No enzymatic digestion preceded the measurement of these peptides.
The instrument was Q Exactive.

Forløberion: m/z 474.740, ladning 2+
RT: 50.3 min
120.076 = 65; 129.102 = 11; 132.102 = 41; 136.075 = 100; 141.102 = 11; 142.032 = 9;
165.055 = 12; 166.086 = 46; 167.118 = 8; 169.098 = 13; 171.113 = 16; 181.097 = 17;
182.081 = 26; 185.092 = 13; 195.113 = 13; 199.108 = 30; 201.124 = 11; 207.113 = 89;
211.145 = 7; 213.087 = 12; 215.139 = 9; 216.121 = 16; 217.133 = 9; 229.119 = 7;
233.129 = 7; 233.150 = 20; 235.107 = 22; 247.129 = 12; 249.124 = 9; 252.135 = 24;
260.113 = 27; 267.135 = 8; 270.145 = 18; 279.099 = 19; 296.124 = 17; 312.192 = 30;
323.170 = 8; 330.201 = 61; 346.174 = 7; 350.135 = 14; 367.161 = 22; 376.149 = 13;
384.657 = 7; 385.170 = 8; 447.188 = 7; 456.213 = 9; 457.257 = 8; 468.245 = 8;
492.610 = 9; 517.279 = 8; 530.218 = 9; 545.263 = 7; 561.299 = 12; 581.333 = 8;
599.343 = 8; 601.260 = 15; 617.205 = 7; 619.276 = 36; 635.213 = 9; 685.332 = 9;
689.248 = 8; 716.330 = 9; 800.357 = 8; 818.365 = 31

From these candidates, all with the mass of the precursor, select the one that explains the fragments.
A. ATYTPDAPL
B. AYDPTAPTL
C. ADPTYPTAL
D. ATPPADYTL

B
The number of matched b and y ions is 1 for A, 9 for B, 2 for C and 4 for D.

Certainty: 99%
What each peak is: y1 132.10, Imm-Y 136.08, int(AP-CO) 141.10, int(AP) 169.10, int(PT-CO) 171.11, int(PT-H2O) 181.10, int(DP-CO) 185.09, int(PT) 199.11, a2 207.11, int(DP) 213.09, y2-H2O 215.14, y2 233.15, b2 235.11, int(PTA-H2O) 252.14, int(PTA) 270.15, int(YD) 279.10, y3-H2O 312.19, y3 330.20, b3 350.14, int(YDP) 376.15, int(DPTA) 385.17, b4 447.19, int(PTAPT) 468.25, b5-H2O 530.22, y6-H2O 581.33, y6 599.34, b6-H2O 601.26, b6 619.28, b7 716.33